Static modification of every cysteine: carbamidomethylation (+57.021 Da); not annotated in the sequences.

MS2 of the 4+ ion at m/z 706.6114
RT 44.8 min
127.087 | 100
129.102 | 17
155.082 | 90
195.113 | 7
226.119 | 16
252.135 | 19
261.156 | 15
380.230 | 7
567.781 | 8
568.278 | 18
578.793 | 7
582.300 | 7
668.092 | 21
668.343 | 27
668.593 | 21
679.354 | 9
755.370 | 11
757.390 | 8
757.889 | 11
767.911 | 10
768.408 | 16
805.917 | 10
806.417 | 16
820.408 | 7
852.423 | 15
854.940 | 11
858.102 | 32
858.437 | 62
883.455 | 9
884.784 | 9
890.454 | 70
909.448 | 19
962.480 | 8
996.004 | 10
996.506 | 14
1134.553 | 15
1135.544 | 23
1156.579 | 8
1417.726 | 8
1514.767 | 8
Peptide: GPPPQGGNKPQGPPPPGKPQ[Deamidated]GPPPQGDNK
Estimated confidence: strong, 90%
Elemental formula: C124H191N37O39
Monoisotopic mass: 2822.4100 Da
Precursor error: +2.3 ppm
Cleavages seen: 13 of 28
Protein: Basic salivary proline-rich protein 2 (PRB2, P02812)
Organism: Homo sapiens
Measured neutral mass: 2822.416 Da
Peak identities: 261.156 = y2; 755.370 = y7; 852.423 = y8; 909.448 = y9; 1135.544 = y11; 568.278 = y11++; 1417.726 = y14; 1514.767 = y15; 757.889 = y15++; 806.417 = y16++; 854.940 = y17++; 883.455 = y18++; 996.004 = y20++; 858.102 = y26+++; 890.454 = y27+++; 668.092 = y27++++; 155.082 = b2; 252.135 = b3; 129.102 = y1-H2O; 127.087 = a2; 195.113 = internal PP; 226.119 = internal PQ; 380.230 = internal PPGK; 582.300 = internal PQGGNK; 668.343 = y27++++ iso1; 668.593 = y27++++ iso2; 858.437 = y26+++ iso1; 996.506 = y20++ iso1

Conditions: Sample organism: Homo sapiens. Conditions of this sample: material: stimulated saliva; extract: LysC and trypsin digest; method: nano-LC C18 reversed phase, Q Exactive HF, top12 DDA HCD. Fragmentation by HCD.